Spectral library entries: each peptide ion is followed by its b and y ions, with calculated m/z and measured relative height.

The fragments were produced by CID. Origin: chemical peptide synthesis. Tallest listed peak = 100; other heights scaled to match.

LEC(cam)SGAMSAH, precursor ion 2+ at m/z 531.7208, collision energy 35
156.077|1% [y1]
227.114|1% [y2]
243.134|26% [b2]
287.126|1% [y6(2+)]
314.146|10% [y3]
330.642|1% [y7(2+)]
403.165|18% [b3]
410.657|51% [y8(2+)]
445.186|13% [y4]
475.179|7% [y9(2+)]
490.197|5% [b4]
516.224|7% [y5]
547.218|2% [b5]
573.245|23% [y6]
618.255|6% [b6]
660.277|37% [y7]
749.296|5% [b7]
820.308|100% [y8]
836.328|1% [b8]
907.365|2% [b9]
949.350|3% [y9]

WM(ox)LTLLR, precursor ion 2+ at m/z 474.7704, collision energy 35
175.119|9% [y1]
288.203|9% [y2]
308.213|1% [y5(2+)]
334.122|27% [b2]
381.731|1% [y6(2+)]
401.287|9% [y3]
447.206|15% [b3]
502.335|30% [y4]
548.254|2% [b4]
615.419|100% [y5]
661.338|1% [b5]
762.454|17% [y6]
774.422|2% [b6]

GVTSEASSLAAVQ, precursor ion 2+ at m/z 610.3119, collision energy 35
246.145|17% [y2]
258.145|2% [b3]
317.182|16% [y3]
345.177|1% [b4]
388.219|26% [y4]
474.219|10% [b5]
501.303|11% [y5]
545.257|28% [b6]
588.335|50% [y6]
632.289|29% [b7]
675.367|44% [y7]
719.321|8% [b8]
746.404|21% [y8]
832.405|27% [b9]
875.447|4% [y9]
903.442|36% [b10]
962.479|5% [y10]
974.479|33% [b11]
1063.527|1% [y11]
1073.547|100% [b12]

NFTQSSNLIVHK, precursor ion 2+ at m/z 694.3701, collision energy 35
262.119|26% [b2]
284.172|20% [y2]
362.229|2% [y6(2+)]
363.166|10% [b3]
383.240|29% [y3]
449.261|1% [y8(2+)]
491.225|4% [b4]
496.324|28% [y4]
513.291|10% [y9(2+)]
563.814|100% [y10(2+)]
578.257|9% [b5]
609.408|13% [y5]
621.317|7% [b11(2+)]
637.349|23% [y11(2+)]
665.289|2% [b6]
723.451|14% [y6]
779.332|2% [b7]
810.483|35% [y7]
892.416|18% [b8]
897.515|88% [y8]
1005.500|16% [b9]
1025.574|55% [y9]
1104.568|17% [b10]
1126.621|63% [y10]
1241.627|19% [b11]

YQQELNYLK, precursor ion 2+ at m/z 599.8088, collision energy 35
260.197|3% [y2]
269.155|1% [y4(2+)]
292.129|33% [b2]
390.219|1% [y6(2+)]
420.188|6% [b3]
423.260|7% [y3]
454.248|2% [y7(2+)]
518.277|7% [y8(2+)]
537.303|14% [y4]
549.230|5% [b4]
650.387|13% [y5]
662.314|5% [b5]
776.357|3% [b6]
779.430|25% [y6]
907.488|100% [y7]
939.421|3% [b7]
1035.547|6% [y8]
1052.505|6% [b8]

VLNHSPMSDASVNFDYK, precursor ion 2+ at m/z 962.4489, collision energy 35
310.176|14% [y2]
327.203|1% [b3]
425.203|7% [y3]
464.262|10% [b4]
491.227|1% [b9(2+)]
526.745|1% [b10(2+)]
529.743|1% [y9(2+)]
551.294|38% [b5]
570.261|1% [b11(2+)]
572.271|8% [y4]
573.259|2% [y10(2+)]
638.779|1% [y11(2+)]
648.346|1% [b6]
676.817|1% [b13(2+)]
686.314|22% [y5]
687.306|8% [y12(2+)]
730.822|1% [y13(2+)]
750.351|3% [b14(2+)]
779.387|6% [b7]
785.383|7% [y6]
799.351|24% [y14(2+)]
856.373|28% [y15(2+)]
866.419|3% [b8]
872.415|14% [y7]
889.396|5% [b16(2+)]
912.915|1% [y16(2+)]
943.452|31% [y8]
981.446|13% [b9]
1052.483|8% [b10]
1058.479|5% [y9]
1139.515|4% [b11]
1145.511|11% [y10]
1238.583|15% [b12]
1276.551|4% [y11]
1352.626|11% [b13]
1373.604|100% [y12]
1460.636|36% [y13]
1499.695|6% [b14]
1597.695|10% [y14]
1614.722|31% [b15]
1711.738|1% [y15]
1777.785|3% [b16]
1824.822|1% [y16]

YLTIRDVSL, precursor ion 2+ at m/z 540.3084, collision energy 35
219.134|24% [y2]
277.155|28% [b2]
295.169|1% [y5(2+)]
318.202|1% [y3]
324.197|1% [b5(2+)]
378.202|10% [b3]
381.711|1% [b6(2+)]
402.235|4% [y7(2+)]
431.245|5% [b7(2+)]
433.229|2% [y4]
458.777|2% [y8(2+)]
474.761|34% [b8(2+)]
491.286|3% [b4]
589.330|13% [y5]
647.388|5% [b5]
702.414|15% [y6]
762.414|3% [b6]
803.462|100% [y7]
861.483|50% [b7]
916.546|2% [y8]
948.515|12% [b8]

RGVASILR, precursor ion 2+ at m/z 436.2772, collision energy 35
175.119|74% [y1]
214.130|2% [b2]
236.137|1% [b5(2+)]
280.182|1% [y5(2+)]
288.203|4% [y2]
292.679|1% [b6(2+)]
313.198|2% [b3]
329.716|1% [y6(2+)]
349.221|1% [b7(2+)]
358.227|1% [y7(2+)]
384.235|7% [b4]
401.287|4% [y3]
471.267|18% [b5]
488.319|8% [y4]
559.356|19% [y5]
584.352|75% [b6]
658.425|16% [y6]
697.436|100% [b7]
715.446|64% [y7]

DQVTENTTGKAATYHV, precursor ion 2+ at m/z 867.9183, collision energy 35
244.093|2% [b2]
255.145|8% [y2]
343.161|7% [b3]
418.208|8% [y3]
444.209|5% [b4]
474.251|8% [y9(2+)]
519.256|16% [y4]
573.251|5% [b5]
573.275|5% [b11(2+)]
581.796|4% [y11(2+)]
590.293|16% [y5]
646.318|2% [y12(2+)]
659.318|2% [b13(2+)]
661.330|26% [y6]
696.841|39% [y13(2+)]
746.376|24% [y14(2+)]
788.342|10% [b7]
789.425|13% [y7]
809.379|100% [b15(2+)]
810.405|59% [y15(2+)]
846.447|26% [y8]
889.390|3% [b8]
946.411|2% [b9]
947.495|16% [y9]
1048.542|12% [y10]
1074.506|5% [b10]
1145.543|16% [b11]
1162.585|27% [y11]
1216.580|13% [b12]
1291.628|10% [y12]
1317.628|11% [b13]
1392.675|20% [y13]
1480.691|23% [b14]
1491.744|2% [y14]

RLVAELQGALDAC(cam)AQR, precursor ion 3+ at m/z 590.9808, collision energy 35
175.119|6% [y1]
185.134|2% [b3(2+)]
270.192|1% [b2]
285.174|2% [b5(2+)]
303.145|24% [y5(2+)]
303.178|24% [y2]
341.716|10% [b6(2+)]
360.658|4% [y6(2+)]
369.261|4% [b3]
374.215|27% [y3]
405.745|13% [b7(2+)]
417.200|18% [y7(2+)]
434.256|17% [b8(2+)]
440.298|4% [b4]
452.719|8% [y8(2+)]
469.775|75% [b9(2+)]
481.230|25% [y9(2+)]
526.317|88% [b10(2+)]
534.245|54% [y4]
545.259|15% [y10(2+)]
569.341|30% [b5]
583.830|44% [b11(2+)]
601.801|4% [y11(2+)]
605.282|48% [y5]
619.349|48% [b12(2+)]
666.322|1% [y12(2+)]
682.425|14% [b6]
699.364|41% [b13(2+)]
720.309|100% [y6]
734.882|49% [b14(2+)]
751.375|1% [y14(2+)]
798.912|82% [b15(2+)]
810.483|20% [b7]
833.393|36% [y7]
867.505|9% [b8]
904.431|5% [y8]
938.542|30% [b9]
961.452|19% [y9]
1051.626|3% [b10]
1089.511|1% [y10]
1166.653|3% [b11]
1237.690|1% [b12]

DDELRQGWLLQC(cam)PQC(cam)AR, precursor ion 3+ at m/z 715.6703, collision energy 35
203.597|1% [y3(2+)]
231.061|2% [b2]
246.156|2% [y2]
267.626|1% [y4(2+)]
315.148|1% [b5(2+)]
316.153|13% [y5(2+)]
360.104|3% [b3]
379.177|1% [b6(2+)]
396.168|19% [y6(2+)]
406.187|9% [y3]
460.197|20% [y7(2+)]
473.188|5% [b4]
500.728|11% [b8(2+)]
516.739|28% [y8(2+)]
534.245|7% [y4]
557.270|39% [b9(2+)]
573.281|13% [y9(2+)]
613.812|82% [b10(2+)]
629.289|9% [b5]
631.298|99% [y5]
666.321|6% [y10(2+)]
677.841|90% [b11(2+)]
694.832|21% [y11(2+)]
757.856|100% [b12(2+)]
758.861|28% [y12(2+)]
791.329|95% [y6]
806.383|5% [b13(2+)]
814.369|6% [b7]
836.912|9% [y13(2+)]
870.412|12% [b14(2+)]
893.454|4% [y14(2+)]
919.387|53% [y7]
950.427|10% [b15(2+)]
957.975|1% [y15(2+)]
985.946|18% [b16(2+)]
1000.448|14% [b8]
1015.488|2% [y16(2+)]
1032.471|18% [y8]
1113.532|29% [b9]
1145.555|6% [y9]
1226.616|15% [b10]
1354.675|8% [b11]
1514.706|5% [b12]
1516.715|2% [y12]